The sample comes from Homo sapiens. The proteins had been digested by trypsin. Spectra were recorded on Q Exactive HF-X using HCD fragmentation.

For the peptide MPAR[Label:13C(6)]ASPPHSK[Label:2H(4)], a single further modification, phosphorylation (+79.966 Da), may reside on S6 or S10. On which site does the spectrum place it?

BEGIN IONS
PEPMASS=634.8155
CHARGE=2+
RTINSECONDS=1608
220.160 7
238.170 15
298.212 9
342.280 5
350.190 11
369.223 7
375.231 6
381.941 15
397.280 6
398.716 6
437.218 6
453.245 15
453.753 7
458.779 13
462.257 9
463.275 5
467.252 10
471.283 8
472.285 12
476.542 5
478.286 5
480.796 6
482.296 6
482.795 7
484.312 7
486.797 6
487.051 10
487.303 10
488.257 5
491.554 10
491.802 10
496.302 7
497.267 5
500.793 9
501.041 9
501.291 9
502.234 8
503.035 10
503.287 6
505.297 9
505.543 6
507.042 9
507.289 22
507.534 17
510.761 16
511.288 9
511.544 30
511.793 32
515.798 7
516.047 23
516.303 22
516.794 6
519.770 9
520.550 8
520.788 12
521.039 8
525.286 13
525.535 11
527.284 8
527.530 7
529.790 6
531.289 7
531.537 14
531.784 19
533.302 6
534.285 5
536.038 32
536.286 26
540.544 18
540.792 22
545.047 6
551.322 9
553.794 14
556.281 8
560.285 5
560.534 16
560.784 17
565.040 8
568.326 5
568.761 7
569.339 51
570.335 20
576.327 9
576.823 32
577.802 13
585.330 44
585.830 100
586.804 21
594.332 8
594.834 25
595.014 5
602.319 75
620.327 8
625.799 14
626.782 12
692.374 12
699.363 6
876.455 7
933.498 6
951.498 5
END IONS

The evidence from y2+ at 238.170, y4+ at 472.285 and y5+ at 569.339 fits S6 and not S10. The site is S6: MPAR[Label:13C(6)]AS[Phospho]PPHSK[Label:2H(4)].

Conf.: firm
Explained peaks: 220.160 y2-H2O+; 238.170 y2+; 350.190 b7-H3PO4++; 375.231 y3+; 398.716 b8-H3PO4++; 462.257 b4+; 467.252 b9-H3PO4++; 472.285 y4+; 510.761 b10-H3PO4++; 533.302 b5+; 551.322 y5-H2O+; 560.285 y10-H2O++; 560.784 y10-NH3++; 569.339 y5+; 585.830 parent-H3PO4++; 602.319 b6-H3PO4+; 625.799 parent-H2O++; 699.363 b7-H3PO4+; 933.498 b9-H3PO4+; 951.498 y8-H2O+